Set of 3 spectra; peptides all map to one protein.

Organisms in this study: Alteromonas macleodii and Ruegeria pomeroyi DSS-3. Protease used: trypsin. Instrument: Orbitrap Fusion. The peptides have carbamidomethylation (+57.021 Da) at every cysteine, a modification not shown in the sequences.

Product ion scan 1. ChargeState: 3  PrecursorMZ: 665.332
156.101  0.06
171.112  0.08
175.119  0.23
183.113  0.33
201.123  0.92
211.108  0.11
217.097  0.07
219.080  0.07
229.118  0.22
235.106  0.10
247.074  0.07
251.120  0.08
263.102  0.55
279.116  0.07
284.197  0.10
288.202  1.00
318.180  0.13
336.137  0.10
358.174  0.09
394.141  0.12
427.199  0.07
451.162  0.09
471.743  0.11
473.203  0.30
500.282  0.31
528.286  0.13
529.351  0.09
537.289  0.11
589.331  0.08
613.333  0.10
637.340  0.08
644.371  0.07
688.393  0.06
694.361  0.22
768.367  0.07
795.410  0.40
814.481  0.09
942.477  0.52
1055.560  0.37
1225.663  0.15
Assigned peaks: y1 +R = 175.12 | y2 +L = 288.20 | y4 +PD = 500.28 | y5 +H = 637.34 | y6 +G = 694.36 | y7 +T = 795.41 | y8 +F = 942.48 | y8++ = 471.74 | y9 +L = 1055.56 | y9++ = 528.29 | y11 +GI = 1225.66 | y11++ = 613.33 | b2 +EV = 229.12 | b2-H2O = 211.11 | b3-H2O = 358.17 | b4-H2O = 473.20 | a2 = 201.12 | GI internal = 171.11 | DM-CO internal = 219.08 | FD-CO internal = 235.11 | DM internal = 247.07 | MF-CO internal = 251.12 | FD internal = 263.10 | MF internal = 279.12 | GIL internal = 284.20 | FGI internal = 318.18 | MFG internal = 336.14 | FDM internal = 394.14 | DMFG internal = 451.16
Peptide call: EVFDMFGILFTGHPDLR
Conf.: very high

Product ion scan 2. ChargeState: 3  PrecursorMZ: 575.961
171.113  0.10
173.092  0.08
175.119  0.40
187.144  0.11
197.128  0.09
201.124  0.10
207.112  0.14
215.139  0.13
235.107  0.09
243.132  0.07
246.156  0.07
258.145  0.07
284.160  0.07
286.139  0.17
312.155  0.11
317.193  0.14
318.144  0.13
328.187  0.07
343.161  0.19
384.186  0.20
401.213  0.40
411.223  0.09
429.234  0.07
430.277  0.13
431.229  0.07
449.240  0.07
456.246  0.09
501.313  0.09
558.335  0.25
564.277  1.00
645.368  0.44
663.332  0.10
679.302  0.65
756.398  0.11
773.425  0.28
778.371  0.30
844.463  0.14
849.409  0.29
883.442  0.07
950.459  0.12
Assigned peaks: y1 +R = 175.12 | y3 +PE = 401.21 | y4 +Y = 564.28 | y5 +D = 679.30 | y6 +V = 778.37 | y7 +A = 849.41 | y8 +T = 950.46 | b2 +FS = 235.11 | b4 +TL = 449.24 | b6 +VD = 663.33 | y3-NH3 = 384.19 | b3-H2O = 318.14 | b4-H2O = 431.23 | a2 = 207.11 | AV internal = 171.11 | TA internal = 173.09 | TL-CO internal = 187.14 | TL-H2O internal = 197.13 | TL internal = 215.14 | LVD internal = 328.19 | TLVD internal = 429.23
Peptide call: FSTLVDITAVDYPER
Conf.: very high
Probably mixed in: DGLGIIENAAQSGALAAR/3 at m/z 576.31, with y2 = 246.16 | b3 = 286.14 | y3 = 317.19 | b4 = 343.16 | y4 = 430.28 | b5 = 456.25 | y5 = 501.31 | y6 = 558.34 | y7 = 645.37 | y8 = 773.43 | y9 = 844.46

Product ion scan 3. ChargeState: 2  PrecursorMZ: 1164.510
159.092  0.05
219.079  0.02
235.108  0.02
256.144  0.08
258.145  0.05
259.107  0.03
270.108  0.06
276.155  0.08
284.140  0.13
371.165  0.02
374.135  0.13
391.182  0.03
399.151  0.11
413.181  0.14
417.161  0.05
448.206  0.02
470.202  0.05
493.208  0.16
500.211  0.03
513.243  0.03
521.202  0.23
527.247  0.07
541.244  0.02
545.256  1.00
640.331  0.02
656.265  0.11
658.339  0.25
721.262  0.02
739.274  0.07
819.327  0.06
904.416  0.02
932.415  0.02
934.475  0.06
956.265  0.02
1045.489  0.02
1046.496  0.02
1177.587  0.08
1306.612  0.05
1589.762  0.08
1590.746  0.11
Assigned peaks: y2 +EK = 276.16 | y3 +D = 391.18 | y4 +G = 448.21 | y5 +P = 545.26 | y6 +L = 658.34 | y12 = 1306.61 | y14 +PW = 1589.76 | y16++ +MS = 904.42 | b2 +(-17.03)-QF = 259.11 | b3 +D = 374.14 | b4 +F = 521.20 | b6 +MS = 739.27 | y2-H2O = 258.15 | y5-H2O = 527.25 | y6-H2O = 640.33 | b6-H2O = 721.26 | a4 = 493.21 | MS internal = 219.08 | PW-CO internal = 256.14 | PGD internal = 270.11 | PW internal = 284.14 | PGDE internal = 399.15 | PWE internal = 413.18 | PWEG internal = 470.20 | SPWE internal = 500.21 | PWEGA internal = 541.24 | PWEGAD internal = 656.27 | immonium W = 159.09
Peptide call: (-17.03)-QFDFMSPWEGADYILPGDEK
Conf.: very high

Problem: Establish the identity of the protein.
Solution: NADH-quinone oxidoreductase subunit C (nuoC, Q5LPR5, Ruegeria pomeroyi).

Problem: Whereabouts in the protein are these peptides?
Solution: FSTLVDITAVDYPER (54-68), EVFDMFGILFTGHPDLR (115-131), QFDFMSPWEGADYILPGDEK (178-197).

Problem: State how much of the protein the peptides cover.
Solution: The coverage comes to 52 of 200 residues, or 26%.